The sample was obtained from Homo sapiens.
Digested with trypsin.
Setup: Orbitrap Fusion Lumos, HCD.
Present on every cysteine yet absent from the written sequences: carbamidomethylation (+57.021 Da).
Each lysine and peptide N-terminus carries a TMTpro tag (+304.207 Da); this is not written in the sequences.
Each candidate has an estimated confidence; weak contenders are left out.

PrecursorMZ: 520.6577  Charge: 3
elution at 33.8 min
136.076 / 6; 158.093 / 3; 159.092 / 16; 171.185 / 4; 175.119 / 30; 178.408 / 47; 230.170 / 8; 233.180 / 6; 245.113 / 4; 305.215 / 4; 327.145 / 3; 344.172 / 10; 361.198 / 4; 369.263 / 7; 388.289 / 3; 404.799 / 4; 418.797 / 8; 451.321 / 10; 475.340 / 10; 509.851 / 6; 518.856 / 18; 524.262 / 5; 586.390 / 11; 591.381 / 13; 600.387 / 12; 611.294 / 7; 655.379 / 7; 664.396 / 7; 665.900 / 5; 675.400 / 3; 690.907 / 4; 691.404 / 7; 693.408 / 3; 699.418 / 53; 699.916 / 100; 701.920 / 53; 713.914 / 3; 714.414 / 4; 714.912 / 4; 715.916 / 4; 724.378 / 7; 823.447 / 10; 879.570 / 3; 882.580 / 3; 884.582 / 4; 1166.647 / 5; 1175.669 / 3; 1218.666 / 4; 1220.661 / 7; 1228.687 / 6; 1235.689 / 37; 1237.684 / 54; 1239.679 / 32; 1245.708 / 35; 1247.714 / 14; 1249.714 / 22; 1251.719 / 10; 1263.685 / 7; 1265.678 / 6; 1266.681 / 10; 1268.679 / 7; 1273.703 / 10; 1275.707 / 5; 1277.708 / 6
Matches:
#1 KVISYWR, 0.99
PTMs: only the fixed ones
Elemental formula: C62[13C]14H120N14[15N]4O16
Theoretical neutral mass: 1558.9481 Da
Backbone bonds with an ion: 6 of 6
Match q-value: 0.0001
Protein match: Epoxide hydrolase 1 (EPHX1, P07099)
Taxon: Homo sapiens
Residues whose order the peaks leave open: none
Peak assignments: 136.076 [Imm-Y] | 158.093 [y1-NH3+] | 159.092 [Imm-W] | 175.119 [y1+] | 305.215 [whole tag] | 344.172 [y2-NH3+] | 361.198 [y2+] | 369.263 [b1++] | 418.797 [b2++] | 475.340 [b3++] | 509.851 [b4-H2O++] | 518.856 [b4++] | 524.262 [y3+] | 591.381 [b5-H2O++] | 600.387 [b5++] | 611.294 [y4+] | 724.378 [y5+] | 823.447 [y6+]